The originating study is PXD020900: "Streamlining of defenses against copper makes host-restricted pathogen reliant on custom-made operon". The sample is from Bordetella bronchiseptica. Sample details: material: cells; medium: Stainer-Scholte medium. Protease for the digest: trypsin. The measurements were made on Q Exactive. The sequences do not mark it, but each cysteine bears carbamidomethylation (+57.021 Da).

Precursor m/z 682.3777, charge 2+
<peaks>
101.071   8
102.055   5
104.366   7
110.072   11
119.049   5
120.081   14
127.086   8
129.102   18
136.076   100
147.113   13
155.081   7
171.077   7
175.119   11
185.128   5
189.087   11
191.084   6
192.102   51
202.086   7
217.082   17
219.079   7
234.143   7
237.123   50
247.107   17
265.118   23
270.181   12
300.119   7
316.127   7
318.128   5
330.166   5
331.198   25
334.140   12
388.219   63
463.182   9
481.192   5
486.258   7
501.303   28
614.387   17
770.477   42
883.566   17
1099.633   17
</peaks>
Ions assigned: 147.113 y1 +K | 234.143 y2 +S | 331.198 y3 +P | 388.219 y4 +G | 501.303 y5 +I | 614.387 y6 +I | 770.477 y8 +GV | 883.566 y9 +I | 1099.633 y11 +SE | 265.118 b2 +YT | 481.192 b4 +SE | 129.102 y1-H2O | 247.107 b2-H2O | 334.140 b3-H2O | 463.182 b4-H2O | 237.123 a2 | 127.086 GP-CO internal | 155.081 GP internal | 171.077 TS-H2O internal | 189.087 TS internal | 217.082 SE internal | 270.181 IGV internal | 300.119 TSE-H2O internal | 318.128 TSE internal | 330.166 SEI internal | 102.055 imm. E | 136.076 imm. Y
Best candidate: YTSEIGVIIGPSK
Confidence: near certain, 99%
Formula: C62H102N14O20; Theoretical neutral mass: 1362.7395 Da; Taxon: Bordetella bronchiseptica; Precursor neutral mass: 1362.741 Da; Stretches of unproven order: Y1-T2, S3-E4, G6-V7